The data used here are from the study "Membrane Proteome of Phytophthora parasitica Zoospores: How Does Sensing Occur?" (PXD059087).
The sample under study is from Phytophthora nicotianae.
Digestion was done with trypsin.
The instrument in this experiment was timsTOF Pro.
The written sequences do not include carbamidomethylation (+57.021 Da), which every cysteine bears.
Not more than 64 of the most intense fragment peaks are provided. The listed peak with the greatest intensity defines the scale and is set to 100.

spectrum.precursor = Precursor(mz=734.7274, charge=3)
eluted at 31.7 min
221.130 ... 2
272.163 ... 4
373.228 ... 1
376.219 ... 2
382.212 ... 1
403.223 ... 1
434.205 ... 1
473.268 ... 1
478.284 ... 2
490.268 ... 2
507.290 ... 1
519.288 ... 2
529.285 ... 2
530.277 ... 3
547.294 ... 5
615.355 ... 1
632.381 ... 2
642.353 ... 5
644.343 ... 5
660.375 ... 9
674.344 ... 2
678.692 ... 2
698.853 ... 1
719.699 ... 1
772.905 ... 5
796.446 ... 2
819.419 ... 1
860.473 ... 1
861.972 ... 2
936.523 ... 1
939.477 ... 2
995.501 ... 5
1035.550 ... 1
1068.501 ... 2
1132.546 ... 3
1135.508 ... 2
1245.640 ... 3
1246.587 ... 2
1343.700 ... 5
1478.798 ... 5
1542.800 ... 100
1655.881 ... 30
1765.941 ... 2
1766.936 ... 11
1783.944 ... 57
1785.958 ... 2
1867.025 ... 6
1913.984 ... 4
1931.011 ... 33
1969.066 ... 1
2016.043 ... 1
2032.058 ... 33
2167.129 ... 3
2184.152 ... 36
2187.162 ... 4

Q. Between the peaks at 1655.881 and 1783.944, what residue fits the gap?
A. For a gap of 128.063, the match is glutamine (Q), with residue mass 128.059.

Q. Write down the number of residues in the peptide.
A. The peptide has 21 residues.

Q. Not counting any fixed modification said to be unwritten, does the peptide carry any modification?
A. Affirmative: oxidation on M16.

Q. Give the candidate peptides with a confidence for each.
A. GLTFQLPTVIHGTNTM[+15.9949]VSAAK
Confidence: confident

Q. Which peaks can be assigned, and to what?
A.
- 1542.800: y15
- 1783.944: y17
- 2032.058: y19
- 1931.011: y18
- 1655.881: y16
- 660.375: b6
- 1867.025: y18-CH4SO
- 644.343: y18 3+
- 547.294: b5
- 1478.798: y15-CH4SO
- 272.163: b3
- 1913.984: b18
- 1132.546: y11
- 1245.640: y12
- 632.381: a6
- 376.219: y4
- 529.285: b5-H2O
- 1765.941: y17-H2O
- 490.268: int LTFQ